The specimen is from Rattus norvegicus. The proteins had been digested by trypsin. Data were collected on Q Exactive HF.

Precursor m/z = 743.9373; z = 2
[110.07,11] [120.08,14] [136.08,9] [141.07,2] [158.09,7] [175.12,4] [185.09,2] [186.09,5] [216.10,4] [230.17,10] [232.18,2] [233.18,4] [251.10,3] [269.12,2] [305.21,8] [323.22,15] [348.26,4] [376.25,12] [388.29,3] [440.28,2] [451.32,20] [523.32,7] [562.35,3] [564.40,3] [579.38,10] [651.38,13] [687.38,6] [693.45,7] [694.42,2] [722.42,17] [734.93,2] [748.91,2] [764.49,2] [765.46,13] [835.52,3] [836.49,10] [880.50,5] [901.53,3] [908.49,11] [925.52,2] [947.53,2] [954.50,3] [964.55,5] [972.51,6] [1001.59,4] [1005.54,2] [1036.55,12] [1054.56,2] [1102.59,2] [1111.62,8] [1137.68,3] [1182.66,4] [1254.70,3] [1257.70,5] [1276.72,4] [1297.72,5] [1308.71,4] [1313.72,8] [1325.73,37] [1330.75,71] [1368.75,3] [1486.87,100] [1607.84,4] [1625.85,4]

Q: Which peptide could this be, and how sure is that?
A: {"[TMTpro]-AFQAWQK[TMTpro]": "very high"}

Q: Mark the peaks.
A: 451.32 (y1), 579.38 (y2), 765.46 (y3), 836.49 (y4), 964.55 (y5), 1111.62 (y6), 376.25 (b1), 523.32 (b2), 651.38 (b3), 722.42 (b4), 908.49 (b5), 1036.55 (b6), 562.35 (y2-NH3), 947.53 (y5-NH3), 348.26 (a1), 694.42 (a4), 880.50 (a5), 734.93 (p-H2O^2+), 1486.87 (p), 120.08 (immonium F), 305.21 (intact tag)

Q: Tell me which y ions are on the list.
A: y1, y2, y3, y4, y5 and y6.